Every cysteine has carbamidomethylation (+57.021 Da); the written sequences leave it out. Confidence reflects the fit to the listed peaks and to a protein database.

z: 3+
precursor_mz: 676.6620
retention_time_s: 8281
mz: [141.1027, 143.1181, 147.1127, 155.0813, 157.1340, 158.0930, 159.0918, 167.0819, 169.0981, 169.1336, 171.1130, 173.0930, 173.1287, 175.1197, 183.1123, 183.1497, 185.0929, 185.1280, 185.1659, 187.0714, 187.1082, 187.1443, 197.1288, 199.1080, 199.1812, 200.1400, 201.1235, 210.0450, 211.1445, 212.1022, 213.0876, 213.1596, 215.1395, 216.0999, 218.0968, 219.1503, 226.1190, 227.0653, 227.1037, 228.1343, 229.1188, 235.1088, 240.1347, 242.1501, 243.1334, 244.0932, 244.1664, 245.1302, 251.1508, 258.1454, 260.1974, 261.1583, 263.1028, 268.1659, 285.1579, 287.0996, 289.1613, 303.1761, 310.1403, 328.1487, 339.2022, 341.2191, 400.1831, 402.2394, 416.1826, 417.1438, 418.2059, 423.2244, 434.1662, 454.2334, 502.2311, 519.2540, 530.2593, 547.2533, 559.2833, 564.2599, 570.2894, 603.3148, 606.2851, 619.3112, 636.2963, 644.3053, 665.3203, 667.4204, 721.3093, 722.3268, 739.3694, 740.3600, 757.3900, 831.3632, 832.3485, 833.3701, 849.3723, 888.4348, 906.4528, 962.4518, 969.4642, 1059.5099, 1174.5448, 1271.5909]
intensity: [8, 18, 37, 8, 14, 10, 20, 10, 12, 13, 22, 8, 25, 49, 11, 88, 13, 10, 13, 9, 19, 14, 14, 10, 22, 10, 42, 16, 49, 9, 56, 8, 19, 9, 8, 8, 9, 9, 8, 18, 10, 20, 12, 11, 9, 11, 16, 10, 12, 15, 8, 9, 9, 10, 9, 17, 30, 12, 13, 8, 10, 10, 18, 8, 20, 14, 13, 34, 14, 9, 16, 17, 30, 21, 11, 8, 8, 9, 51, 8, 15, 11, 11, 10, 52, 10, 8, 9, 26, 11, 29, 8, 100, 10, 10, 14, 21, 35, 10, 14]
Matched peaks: 143.1181 = a_2, 158.0930 = y_1-NH3, 171.1130 = b_2, 175.1197 = y_1, 285.1579 = b_3, 287.0996 = internal GND, 289.1613 = y_2, 310.1403 = internal PDP, 339.2022 = internal PIQ, 400.1831 = b_4, 416.1826 = y_7-H2O++, 418.2059 = y_3, 423.2244 = internal PLPD, 434.1662 = internal GNDF, 454.2334 = internal DPIQ, 502.2311 = y_4-NH3, 519.2540 = y_4, 530.2593 = y_9++, 547.2533 = b_5, 606.2851 = y_5, 636.2963 = y_11++, 644.3053 = b_6, 721.3093 = y_6, 740.3600 = b_7-NH3, 757.3900 = b_7, 831.3632 = y_7-H2O, 832.3485 = y_7-NH3, 849.3723 = y_7, 962.4518 = y_8, 969.4642 = b_9, 1059.5099 = y_9, 1174.5448 = y_10, 1271.5909 = y_11
Candidate peptides:
- IGNDFPLPDPIQDSTENR: 99%
Formula: C87H134N24O32 | Monoisotopic mass: 2026.9596 Da | Explained intensity: 44% | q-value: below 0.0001 | Protein match: Protein irg-7 (irg-7, A0A131MBU3) | Location: 1372-1389 | Taxon: Caenorhabditis elegans

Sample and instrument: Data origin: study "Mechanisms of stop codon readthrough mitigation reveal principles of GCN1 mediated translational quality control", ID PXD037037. Species in the dataset: Caenorhabditis elegans and Homo sapiens. Peptides were generated by digestion with trypsin. Measured on Q Exactive HF (HCD).